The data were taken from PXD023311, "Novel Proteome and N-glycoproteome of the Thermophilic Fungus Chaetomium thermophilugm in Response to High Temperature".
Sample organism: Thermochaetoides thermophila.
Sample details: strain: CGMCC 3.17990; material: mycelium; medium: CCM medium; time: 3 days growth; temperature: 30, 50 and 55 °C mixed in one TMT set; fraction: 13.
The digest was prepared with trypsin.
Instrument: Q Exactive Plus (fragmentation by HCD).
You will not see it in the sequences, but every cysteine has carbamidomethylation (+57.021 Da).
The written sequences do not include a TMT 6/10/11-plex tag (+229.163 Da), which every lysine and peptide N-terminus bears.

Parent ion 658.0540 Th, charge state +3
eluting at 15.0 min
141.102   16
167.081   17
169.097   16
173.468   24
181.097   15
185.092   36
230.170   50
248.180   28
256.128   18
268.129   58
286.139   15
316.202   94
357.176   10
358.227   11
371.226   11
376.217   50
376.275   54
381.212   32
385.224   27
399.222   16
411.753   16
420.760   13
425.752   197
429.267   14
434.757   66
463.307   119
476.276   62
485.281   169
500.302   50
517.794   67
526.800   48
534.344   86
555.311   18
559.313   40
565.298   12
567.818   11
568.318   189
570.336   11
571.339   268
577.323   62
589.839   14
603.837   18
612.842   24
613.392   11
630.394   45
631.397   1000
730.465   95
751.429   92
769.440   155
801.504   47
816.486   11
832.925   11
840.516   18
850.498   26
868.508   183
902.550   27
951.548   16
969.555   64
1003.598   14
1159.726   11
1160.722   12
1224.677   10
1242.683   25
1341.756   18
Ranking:
  QAAAPTVTTTAVPASK 0.99
PTMs: only the fixed ones
Chemical formula: C81[13C]8H152N20[15N]2O27
Precursor error: -0.2 ppm
Observed mass: 1971.140 Da
Residues the ladder does not order: P5-T6
Labelled peaks: 631.397 -> y_4, 571.339 -> b_4, 868.508 -> b_7, 769.440 -> b_6, 463.307 -> y_2, 730.465 -> y_5, 316.202 -> y_4^2, 751.429 -> b_6-H2O, 534.344 -> y_3, 969.555 -> b_8, 376.275 -> y_1, 500.302 -> b_3, 230.170 -> intact tag, 801.504 -> y_6, 902.550 -> y_7, 850.498 -> b_7-H2O, 1242.683 -> b_11, 256.128 -> internal PAS, 1341.756 -> b_12, 840.516 -> a_7, 399.222 -> internal PTVT, 169.097 -> internal AP, 951.548 -> b_8-H2O, 141.102 -> internal AP-CO, 1003.598 -> y_8, 429.267 -> b_2, 358.227 -> b_1, 613.392 -> y_4-H2O, 1224.677 -> b_11-H2O